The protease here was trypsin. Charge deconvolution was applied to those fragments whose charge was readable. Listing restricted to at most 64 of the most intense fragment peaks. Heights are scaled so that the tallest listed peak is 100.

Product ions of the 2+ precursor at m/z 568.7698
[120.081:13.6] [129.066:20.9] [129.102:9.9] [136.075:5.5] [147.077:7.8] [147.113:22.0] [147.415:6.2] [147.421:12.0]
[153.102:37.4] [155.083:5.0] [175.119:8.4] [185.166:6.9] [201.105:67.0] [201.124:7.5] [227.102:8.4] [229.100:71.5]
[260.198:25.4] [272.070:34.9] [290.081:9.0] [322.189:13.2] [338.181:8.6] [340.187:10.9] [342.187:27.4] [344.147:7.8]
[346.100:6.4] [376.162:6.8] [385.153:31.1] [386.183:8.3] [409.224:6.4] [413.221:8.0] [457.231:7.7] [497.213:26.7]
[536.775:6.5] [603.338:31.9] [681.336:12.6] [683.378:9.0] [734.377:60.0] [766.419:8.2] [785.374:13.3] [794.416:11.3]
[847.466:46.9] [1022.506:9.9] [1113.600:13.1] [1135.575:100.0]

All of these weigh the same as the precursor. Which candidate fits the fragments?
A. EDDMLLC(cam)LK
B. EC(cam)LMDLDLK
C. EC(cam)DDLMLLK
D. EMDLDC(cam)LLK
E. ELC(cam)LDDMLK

B
Match counts for b and y ions: 2 for A, 6 for B, 4 for C, 2 for D and 3 for E.

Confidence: 99%
Peaks accounted for:
y1-H2O: 129.10
y1: 147.11
y2: 260.20
b2-H2O: 272.07
b2: 290.08
int. DLD: 344.15
b3-H2O: 385.15
int. DLDL: 457.23
y5: 603.34
y6: 734.38
y7: 847.47